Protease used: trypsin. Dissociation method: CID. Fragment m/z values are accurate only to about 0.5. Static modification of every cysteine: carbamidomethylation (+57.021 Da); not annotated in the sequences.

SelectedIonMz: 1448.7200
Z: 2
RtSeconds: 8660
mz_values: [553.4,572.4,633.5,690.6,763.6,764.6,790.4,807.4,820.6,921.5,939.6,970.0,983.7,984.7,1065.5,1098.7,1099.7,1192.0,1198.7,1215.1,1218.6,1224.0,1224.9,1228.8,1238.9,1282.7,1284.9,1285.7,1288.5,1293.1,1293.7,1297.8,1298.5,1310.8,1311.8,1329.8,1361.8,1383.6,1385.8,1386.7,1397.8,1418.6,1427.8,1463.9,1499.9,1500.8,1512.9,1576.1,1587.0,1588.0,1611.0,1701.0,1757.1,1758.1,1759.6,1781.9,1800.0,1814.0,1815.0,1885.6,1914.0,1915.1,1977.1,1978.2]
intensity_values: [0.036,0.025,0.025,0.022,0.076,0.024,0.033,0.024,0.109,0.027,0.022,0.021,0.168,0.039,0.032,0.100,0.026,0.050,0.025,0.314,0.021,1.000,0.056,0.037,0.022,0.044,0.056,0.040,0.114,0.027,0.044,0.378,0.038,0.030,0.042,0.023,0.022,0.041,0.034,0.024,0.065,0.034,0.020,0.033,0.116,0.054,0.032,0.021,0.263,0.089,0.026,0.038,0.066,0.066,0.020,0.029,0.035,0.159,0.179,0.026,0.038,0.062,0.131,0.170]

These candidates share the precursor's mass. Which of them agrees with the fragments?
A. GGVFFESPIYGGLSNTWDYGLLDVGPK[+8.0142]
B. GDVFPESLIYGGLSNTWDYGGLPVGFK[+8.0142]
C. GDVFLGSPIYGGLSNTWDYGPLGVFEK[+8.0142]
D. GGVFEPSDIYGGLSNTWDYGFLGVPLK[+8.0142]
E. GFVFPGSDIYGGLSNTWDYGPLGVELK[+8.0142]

GFVFPGSDIYGGLSNTWDYGPLGVELK[+8.0142], labeled E.

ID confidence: near certain
Assigned peaks:
- 553.4: y5
- 763.6: y7
- 764.6: y7 iso1
- 807.4: b8
- 820.6: y8
- 983.7: y9
- 984.7: y9 iso1
- 1098.7: y10
- 1099.7: y10 iso1
- 1224.0: y23²⁺
- 1284.9: y11
- 1285.7: y11 iso1
- 1288.5: y24-H2O²⁺
- 1310.8: b13
- 1385.8: y12
- 1386.7: y12 iso1
- 1397.8: b14
- 1499.9: y13
- 1500.8: y13 iso1
- 1587.0: y14
- 1588.0: y14 iso1
- 1757.1: y16
- 1758.1: y16 iso1
- 1781.9: b17-NH3
- 1814.0: y17
- 1815.0: y17 iso1
- 1914.0: b18
- 1977.1: y18
- 1978.2: y18 iso1